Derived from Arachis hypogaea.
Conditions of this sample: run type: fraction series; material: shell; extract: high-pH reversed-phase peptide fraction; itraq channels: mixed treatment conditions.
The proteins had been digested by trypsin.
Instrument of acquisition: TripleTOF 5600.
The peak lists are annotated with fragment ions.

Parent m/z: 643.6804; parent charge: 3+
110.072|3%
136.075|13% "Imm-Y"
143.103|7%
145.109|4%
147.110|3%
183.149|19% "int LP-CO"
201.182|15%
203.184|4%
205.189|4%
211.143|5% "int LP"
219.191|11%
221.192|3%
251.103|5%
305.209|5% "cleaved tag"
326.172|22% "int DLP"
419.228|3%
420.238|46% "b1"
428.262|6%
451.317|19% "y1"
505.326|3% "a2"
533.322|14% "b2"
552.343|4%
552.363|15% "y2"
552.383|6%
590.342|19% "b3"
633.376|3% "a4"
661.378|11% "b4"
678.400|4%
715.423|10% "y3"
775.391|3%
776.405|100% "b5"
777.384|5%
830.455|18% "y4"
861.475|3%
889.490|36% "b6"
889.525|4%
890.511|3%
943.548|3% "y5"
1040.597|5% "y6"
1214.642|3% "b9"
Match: (itraq8)-DLGADLPIDYTK(itraq8)
Match confidence: 0.99
Alternative assignments: nothing close
PTMs: an iTRAQ 8-plex tag on the N-terminus and an iTRAQ 8-plex tag on K12
Chemical formula: C73[13C]14H141N19[15N]2O27
Calculated monoisotopic mass: 1928.0716 Da
Precursor error: -27.1 ppm
Matched intensity: 79%
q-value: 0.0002
Organism: Arachis hypogaea
Measured neutral mass: 1928.019 Da